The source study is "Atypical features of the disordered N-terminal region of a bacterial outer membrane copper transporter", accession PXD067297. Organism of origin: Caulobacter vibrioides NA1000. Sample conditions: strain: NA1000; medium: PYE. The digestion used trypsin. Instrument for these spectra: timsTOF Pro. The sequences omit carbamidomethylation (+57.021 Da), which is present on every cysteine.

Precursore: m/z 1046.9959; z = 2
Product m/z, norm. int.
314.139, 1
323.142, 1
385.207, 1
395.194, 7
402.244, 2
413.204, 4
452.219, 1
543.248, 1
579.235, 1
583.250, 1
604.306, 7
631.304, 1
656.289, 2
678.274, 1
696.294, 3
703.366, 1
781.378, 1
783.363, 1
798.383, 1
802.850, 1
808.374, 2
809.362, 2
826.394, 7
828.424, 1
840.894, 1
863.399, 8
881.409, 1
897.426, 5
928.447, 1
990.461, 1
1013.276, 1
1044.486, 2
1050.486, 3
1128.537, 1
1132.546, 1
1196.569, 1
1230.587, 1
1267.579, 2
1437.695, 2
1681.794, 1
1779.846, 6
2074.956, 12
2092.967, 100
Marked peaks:
y3 +NLR	402.244
y5 +SD	604.306
y6 +V	703.366
y7 +C	863.399
y9 +FW	1196.569
y10 +A	1267.579
y12 +GL	1437.695
y14++ +EN	840.894
y15 +V	1779.846
b3 +DPT	314.139
b4 +V	413.204
b6 +EN	656.289
b8 +GL	826.394
b9 +A	897.426
b10 +F	1044.486
b11 +W	1230.587
y15-H2O++	881.409
b4-H2O	395.194
b7-NH3	696.294
b8-H2O	808.374
b8-NH3	809.362
a4	385.207
precursor	2092.967
Rank 1: DPTVENGLAFWCVSDNLR
ID confidence: confident
Formula: C91H137N25O30S
Monoisotopic mass: 2091.9684 Da
Matched intensity: 83%
Order not fixed by the main ion series: D1-T3, E5-N6, G7-L8, S14-D15, N16-R18